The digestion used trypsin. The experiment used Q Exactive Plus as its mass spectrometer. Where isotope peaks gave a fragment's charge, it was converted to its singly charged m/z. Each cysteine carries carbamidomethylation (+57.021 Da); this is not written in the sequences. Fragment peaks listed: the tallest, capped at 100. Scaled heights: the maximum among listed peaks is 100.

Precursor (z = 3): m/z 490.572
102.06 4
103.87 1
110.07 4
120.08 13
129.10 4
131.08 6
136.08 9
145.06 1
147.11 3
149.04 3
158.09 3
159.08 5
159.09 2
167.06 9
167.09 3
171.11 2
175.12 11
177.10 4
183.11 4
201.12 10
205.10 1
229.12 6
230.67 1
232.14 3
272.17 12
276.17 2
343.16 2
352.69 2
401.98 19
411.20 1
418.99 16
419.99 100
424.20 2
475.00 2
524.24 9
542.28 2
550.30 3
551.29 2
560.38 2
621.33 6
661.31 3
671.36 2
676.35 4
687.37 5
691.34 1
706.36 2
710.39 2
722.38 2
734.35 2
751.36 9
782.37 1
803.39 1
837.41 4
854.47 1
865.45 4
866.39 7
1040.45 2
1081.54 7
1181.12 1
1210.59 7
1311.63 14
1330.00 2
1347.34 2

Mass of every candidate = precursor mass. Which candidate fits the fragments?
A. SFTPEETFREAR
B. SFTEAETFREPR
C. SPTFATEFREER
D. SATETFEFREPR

D, sequence SATETFEFREPR. Count the b and y ions that match: 1 for A, 3 for B, 1 for C and 7 for D.

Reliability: 99%
Peak identities: {"E immonium": 102.06, "F immonium": 120.08, "a(2)+": 131.08, "y(1)-NH3+": 158.09, "b(2)+": 159.08, "y(1)+": 175.12, "y(2)+": 272.17, "y(5)++": 352.69, "y(8)+": 1081.54, "y(9)+": 1210.59, "y(10)+": 1311.63}